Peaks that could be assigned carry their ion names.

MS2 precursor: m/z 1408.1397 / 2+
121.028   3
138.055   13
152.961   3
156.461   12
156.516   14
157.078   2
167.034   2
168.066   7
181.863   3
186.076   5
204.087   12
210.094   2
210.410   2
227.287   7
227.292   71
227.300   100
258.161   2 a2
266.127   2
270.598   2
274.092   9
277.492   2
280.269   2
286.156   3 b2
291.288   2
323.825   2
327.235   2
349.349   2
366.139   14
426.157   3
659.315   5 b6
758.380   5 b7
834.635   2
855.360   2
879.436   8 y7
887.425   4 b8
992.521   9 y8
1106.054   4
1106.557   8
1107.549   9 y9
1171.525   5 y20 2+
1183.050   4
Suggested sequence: VWTSGQVEEYDLDADDINSRVEM(ox)K (prob. 90%)
Elemental formula: C119H183N31O46S
Calculated monoisotopic mass: 2814.2654 Da
Mass error: -0.2 ppm
Backbone bonds with an ion: 8 of 23
Source protein: Aquaporin-1 (AQP1, P29972)
Protein positions: 244-267
Residues the ladder does not order: V1-W2, T3-S4, G5-Q6, E9-D15, N18-K24

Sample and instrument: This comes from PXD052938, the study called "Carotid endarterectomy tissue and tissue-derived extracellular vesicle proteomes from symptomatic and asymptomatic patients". The sample was obtained from Homo sapiens. Tissue was pulverised and extracted in RIPA buffer. EVs were isolated by collagenase digestion, size exclusion chromatography and density gradient ultracentrifugation. Digestion used the PreOmics iST kit (Lys-C/trypsin). Label-free LC-MS/MS was run on an Orbitrap Exploris 480. Peptides were produced with trypsin as the protease. For these measurements the instrument was Orbitrap Exploris 480 and fragmentation was done by HCD.